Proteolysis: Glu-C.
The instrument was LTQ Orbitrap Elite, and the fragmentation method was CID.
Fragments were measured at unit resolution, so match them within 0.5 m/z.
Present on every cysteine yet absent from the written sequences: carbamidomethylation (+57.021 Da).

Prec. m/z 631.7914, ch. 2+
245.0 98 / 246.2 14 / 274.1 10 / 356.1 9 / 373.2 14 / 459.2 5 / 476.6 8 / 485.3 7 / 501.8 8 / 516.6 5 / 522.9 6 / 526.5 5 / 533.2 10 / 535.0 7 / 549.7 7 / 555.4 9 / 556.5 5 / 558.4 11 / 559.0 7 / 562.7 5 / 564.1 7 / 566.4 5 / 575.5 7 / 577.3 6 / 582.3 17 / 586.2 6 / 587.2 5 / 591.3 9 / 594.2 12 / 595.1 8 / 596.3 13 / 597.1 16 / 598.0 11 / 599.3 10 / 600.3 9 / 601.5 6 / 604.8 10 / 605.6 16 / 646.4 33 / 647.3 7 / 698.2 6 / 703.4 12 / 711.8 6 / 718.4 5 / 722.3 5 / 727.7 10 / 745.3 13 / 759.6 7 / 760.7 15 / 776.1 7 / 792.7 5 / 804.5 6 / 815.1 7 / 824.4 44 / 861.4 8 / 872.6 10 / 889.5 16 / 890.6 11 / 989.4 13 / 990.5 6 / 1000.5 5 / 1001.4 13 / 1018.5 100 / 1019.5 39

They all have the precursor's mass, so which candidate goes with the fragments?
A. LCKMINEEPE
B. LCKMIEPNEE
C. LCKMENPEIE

Option A. Count the b and y ions that match: 11 for A, 8 for B and 9 for C.

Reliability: 99%
Peak labels: 245.0: y2, 274.1: b2, 356.1: y3-H2O, 485.3: y4-H2O, 533.2: b4, 558.4: b9^2, 575.5: y9^2, 646.4: b5, 647.3: b5 M+1, 861.4: y7, 889.5: b7, 890.6: b7 M+1, 989.4: y8, 1000.5: b8-H2O, 1001.4: b8-NH3, 1018.5: b8, 1019.5: b8 M+1